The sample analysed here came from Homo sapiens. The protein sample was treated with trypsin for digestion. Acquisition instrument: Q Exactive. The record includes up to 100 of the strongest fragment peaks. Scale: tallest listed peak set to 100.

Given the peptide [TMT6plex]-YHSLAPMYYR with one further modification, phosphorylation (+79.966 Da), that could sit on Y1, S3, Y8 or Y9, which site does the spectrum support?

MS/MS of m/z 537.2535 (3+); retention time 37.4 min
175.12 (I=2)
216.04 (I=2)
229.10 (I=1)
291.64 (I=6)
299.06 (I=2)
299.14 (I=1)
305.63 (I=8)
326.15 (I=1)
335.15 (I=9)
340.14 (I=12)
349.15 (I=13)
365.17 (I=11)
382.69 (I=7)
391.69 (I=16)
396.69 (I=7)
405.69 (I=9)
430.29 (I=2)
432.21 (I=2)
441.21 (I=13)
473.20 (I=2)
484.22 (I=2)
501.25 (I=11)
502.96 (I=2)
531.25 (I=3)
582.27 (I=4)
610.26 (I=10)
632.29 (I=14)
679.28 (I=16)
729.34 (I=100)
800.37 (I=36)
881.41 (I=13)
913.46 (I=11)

Putting the modification on Y1 matches b2++ at 305.63, b1 at 473.20 and b2 at 610.26; putting it on S3 does not. A fit to y4 at 632.29, y5 at 729.34 and y6 at 800.37 is obtained with Y1 and not with Y8. The fragment evidence, y4 at 632.29, y5 at 729.34 and y6 at 800.37, agrees with Y1 but not with Y9. Y1 bears the modification, and the peptide is [TMT6plex]-Y[Phospho]HSLAPMYYR.

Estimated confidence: 0.99
Fragment ions:
ion	m/z
y1	175.12
y3	501.25
y4	632.29
y5	729.34
y5++	365.17
y6	800.37
y7	913.46
b1	473.20
b2	610.26
b2++	305.63
b3++	349.15
b4++	405.69
b5	881.41
b5++	441.21
y3-NH3	484.22
b3-H2O	679.28
b3-H2O++	340.14
b4-H2O++	396.69
b5-H2O++	432.21
a2	582.27
precursor-H2O+++	531.25
internal PM	229.10
immonium Y(ph)	216.04